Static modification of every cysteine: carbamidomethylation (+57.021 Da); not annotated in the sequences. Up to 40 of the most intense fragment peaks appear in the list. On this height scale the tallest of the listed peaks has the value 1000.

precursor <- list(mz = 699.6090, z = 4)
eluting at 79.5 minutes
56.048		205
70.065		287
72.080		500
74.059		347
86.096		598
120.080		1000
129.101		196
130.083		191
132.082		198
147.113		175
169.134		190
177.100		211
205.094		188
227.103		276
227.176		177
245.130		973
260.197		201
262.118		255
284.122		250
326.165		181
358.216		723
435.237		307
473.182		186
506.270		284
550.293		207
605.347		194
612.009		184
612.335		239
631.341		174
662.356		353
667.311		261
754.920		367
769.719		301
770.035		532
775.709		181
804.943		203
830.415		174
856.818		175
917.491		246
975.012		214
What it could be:
1. IMLLPEDNPNATHIMIATGTGVAPYR	probable, 90%
Modifications: none
Chemical formula: C123H199N33O37S2
Monoisotopic mass: 2794.4146 Da
Error: -2.8 ppm
Bond coverage: 7 of 25
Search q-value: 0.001
Residues the ladder does not order: I1-M2, P5-T20, P24-R26
Identified fragments:
56.048		205 unassigned
70.065		287 immonium P
72.080		500 immonium V
74.059		347 immonium T
86.096		598 immonium L/I
120.080		1000 unassigned
129.101		196 unassigned
130.083		191 unassigned
132.082		198 unassigned
147.113		175 unassigned
169.134		190 unassigned
177.100		211 unassigned
205.094		188 unassigned
227.103		276 unassigned
227.176		177 unassigned
245.130		973 b2
260.197		201 unassigned
262.118		255 unassigned
284.122		250 unassigned
326.165		181 unassigned
358.216		723 b3
435.237		307 y3
473.182		186 unassigned
506.270		284 y4
550.293		207 unassigned
605.347		194 y5
612.009		184 unassigned
612.335		239 unassigned
631.341		174 unassigned
662.356		353 y6
667.311		261 unassigned
754.920		367 unassigned
769.719		301 unassigned
770.035		532 unassigned
775.709		181 y22^3
804.943		203 unassigned
830.415		174 unassigned
856.818		175 unassigned
917.491		246 unassigned
975.012		214 unassigned

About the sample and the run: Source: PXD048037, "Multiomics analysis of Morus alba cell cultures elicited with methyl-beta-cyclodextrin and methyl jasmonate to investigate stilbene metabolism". Origin (species): Morus alba. Sample details: material: suspension culture cells; extract: total protein, phenol extraction, tryptic digest; treatment: control (unelicited); time: 72 h. Enzyme: trypsin. Instrument = 6550 iFunnel Q-TOF LC/MS; fragmentation = CID.